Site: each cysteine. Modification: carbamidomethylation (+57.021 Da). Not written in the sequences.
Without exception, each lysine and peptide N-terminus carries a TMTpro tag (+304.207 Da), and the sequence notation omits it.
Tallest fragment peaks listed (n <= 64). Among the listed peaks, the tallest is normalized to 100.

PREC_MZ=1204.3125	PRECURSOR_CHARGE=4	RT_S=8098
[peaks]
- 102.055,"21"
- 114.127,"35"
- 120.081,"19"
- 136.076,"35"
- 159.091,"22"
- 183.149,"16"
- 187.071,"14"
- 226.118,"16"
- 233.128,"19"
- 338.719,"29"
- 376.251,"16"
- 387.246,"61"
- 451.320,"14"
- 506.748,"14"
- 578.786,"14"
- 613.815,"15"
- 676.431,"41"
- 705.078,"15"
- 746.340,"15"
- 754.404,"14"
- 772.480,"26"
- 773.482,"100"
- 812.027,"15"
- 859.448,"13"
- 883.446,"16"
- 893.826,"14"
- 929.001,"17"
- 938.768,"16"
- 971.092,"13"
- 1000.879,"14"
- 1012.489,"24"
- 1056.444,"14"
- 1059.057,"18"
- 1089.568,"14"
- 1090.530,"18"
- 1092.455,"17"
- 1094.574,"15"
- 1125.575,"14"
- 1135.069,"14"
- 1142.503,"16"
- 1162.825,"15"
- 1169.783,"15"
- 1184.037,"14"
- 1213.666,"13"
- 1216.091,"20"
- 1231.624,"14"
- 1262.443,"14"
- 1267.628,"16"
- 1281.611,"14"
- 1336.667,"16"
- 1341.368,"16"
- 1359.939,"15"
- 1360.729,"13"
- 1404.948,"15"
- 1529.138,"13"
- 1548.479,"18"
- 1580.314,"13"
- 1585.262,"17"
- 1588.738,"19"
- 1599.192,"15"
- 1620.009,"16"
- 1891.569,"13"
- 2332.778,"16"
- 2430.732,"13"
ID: AYSQEEIT(+79.97)QGFEETGDTLY(+79.97)APYSTHFQLQNQPPQK
Match probability: 35%
Alternatives: AYSQEEITQGFEET(+79.97)GDTLY(+79.97)APYSTHFQLQNQPPQK (confidence 25%); AYSQEEITQGFEETGDT(+79.97)LY(+79.97)APYSTHFQLQNQPPQK (confidence 20%); something else (confidence 20%)
Peak annotations for the first candidate: 102.055 [E immonium]; 120.081 [F immonium]; 136.076 [Y immonium]; 226.118 [internal QP]; 338.719 [y3++]; 376.251 [b1]; 387.246 [y4++]; 451.320 [y1]; 676.431 [y3]; 754.404 [b4]; 773.482 [y4]; 883.446 [b5]; 929.001 [y13++]; 1012.489 [b6]; 1059.057 [y15++]; 1094.574 [y16++]; 1125.575 [b7]; 1216.091 [y17++]; 1336.667 [b9-H3PO4]; 1588.738 [y24++]

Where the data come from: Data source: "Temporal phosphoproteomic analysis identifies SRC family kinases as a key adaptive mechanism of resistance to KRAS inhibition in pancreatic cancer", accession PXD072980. Taxon: Homo sapiens. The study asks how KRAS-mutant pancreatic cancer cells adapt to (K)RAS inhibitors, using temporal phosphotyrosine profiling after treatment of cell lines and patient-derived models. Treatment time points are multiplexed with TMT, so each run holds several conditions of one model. Conditions of this sample: strain: Panc 04.03; material: pancreatic cancer cells. Digestion: trypsin. Acquisition details: instrument Orbitrap Exploris 480, fragmentation HCD.